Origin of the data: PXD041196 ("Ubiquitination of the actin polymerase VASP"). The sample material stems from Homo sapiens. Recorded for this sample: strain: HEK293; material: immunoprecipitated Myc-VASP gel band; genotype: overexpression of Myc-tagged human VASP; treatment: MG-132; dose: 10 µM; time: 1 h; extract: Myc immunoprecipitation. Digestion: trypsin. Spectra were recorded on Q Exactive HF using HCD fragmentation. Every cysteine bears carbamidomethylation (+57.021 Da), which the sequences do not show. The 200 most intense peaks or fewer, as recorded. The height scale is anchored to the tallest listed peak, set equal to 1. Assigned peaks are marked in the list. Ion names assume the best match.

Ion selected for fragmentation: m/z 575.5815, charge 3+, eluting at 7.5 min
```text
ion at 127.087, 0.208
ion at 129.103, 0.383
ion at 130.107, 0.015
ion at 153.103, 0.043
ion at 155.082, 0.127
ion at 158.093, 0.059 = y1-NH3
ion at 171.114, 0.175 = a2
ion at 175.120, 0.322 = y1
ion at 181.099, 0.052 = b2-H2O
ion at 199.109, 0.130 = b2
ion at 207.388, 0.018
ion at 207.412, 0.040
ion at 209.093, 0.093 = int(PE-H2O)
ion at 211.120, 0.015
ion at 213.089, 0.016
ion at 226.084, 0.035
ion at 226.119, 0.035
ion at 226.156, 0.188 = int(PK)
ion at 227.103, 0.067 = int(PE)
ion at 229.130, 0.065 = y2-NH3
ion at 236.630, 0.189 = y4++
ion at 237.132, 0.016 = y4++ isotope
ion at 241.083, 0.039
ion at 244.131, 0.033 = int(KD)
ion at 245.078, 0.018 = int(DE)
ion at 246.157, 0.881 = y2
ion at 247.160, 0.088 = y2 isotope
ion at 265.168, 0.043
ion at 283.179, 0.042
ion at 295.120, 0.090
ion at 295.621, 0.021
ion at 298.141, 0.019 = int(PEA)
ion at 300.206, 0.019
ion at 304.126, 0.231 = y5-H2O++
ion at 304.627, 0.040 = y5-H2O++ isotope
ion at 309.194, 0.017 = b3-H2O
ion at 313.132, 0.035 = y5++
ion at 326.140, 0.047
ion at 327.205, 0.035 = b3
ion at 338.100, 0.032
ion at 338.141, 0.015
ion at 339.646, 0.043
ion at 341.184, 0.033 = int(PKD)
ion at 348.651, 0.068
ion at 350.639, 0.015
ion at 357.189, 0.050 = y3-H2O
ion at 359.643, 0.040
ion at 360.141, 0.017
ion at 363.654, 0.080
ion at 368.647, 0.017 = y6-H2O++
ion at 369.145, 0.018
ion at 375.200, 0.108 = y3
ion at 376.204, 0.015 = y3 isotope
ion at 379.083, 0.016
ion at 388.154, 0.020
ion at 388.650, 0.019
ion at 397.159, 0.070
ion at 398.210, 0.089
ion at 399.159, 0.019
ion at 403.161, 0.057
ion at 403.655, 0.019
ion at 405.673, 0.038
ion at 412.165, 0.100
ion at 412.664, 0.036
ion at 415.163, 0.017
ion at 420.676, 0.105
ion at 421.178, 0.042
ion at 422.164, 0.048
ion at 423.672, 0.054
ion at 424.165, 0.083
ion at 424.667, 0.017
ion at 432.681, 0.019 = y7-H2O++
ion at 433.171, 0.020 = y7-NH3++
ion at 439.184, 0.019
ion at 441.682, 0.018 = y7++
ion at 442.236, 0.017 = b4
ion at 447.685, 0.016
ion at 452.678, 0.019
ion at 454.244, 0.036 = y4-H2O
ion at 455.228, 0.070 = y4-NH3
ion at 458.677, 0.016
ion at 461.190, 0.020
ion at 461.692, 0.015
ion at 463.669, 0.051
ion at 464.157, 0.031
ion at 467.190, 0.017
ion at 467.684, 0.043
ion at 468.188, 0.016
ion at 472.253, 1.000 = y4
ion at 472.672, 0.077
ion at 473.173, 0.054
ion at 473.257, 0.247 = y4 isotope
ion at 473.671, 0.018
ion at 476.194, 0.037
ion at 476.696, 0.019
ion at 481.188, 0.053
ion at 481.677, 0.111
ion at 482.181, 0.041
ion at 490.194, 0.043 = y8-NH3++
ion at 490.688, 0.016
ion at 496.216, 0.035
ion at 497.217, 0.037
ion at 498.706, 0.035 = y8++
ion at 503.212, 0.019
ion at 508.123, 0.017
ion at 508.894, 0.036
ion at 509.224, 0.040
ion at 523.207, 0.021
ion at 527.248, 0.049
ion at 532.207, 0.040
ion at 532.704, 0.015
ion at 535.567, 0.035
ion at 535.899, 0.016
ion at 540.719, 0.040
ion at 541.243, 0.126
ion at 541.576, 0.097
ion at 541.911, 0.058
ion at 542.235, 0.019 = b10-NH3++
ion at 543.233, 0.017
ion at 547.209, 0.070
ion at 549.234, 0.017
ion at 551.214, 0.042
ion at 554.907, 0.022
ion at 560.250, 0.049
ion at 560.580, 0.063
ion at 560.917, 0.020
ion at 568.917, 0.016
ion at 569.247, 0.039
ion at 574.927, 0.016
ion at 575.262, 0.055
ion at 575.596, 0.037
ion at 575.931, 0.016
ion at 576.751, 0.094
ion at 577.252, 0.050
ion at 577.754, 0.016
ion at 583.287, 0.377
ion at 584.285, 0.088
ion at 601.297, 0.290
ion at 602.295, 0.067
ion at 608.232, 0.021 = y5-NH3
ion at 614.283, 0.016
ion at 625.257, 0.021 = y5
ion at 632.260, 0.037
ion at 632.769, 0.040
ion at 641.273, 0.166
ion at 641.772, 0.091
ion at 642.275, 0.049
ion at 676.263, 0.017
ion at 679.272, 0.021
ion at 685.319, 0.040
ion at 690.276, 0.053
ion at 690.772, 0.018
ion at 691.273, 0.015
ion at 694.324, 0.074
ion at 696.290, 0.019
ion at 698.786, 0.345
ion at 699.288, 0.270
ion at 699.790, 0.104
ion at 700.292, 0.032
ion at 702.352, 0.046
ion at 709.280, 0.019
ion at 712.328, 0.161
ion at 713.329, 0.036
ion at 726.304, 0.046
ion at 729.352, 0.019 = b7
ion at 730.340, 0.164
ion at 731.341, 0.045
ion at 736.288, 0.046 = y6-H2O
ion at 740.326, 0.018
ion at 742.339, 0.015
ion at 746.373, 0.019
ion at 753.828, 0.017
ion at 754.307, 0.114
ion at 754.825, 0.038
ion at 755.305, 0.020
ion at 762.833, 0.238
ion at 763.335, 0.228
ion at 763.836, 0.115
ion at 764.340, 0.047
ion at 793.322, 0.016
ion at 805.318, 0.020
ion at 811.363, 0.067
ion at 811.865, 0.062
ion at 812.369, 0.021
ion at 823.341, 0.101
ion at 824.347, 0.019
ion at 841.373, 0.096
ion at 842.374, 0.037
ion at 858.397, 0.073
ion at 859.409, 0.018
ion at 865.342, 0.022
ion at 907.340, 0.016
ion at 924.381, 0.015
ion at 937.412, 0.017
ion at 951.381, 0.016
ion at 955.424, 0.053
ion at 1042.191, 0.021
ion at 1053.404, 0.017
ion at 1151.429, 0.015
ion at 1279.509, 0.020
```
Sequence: TPKDESANQEEPEAR with an aluminium ion in place of three protons (+23.958 Da) (unlocalised) (90%)
Precursor neutral mass: 1723.723 Da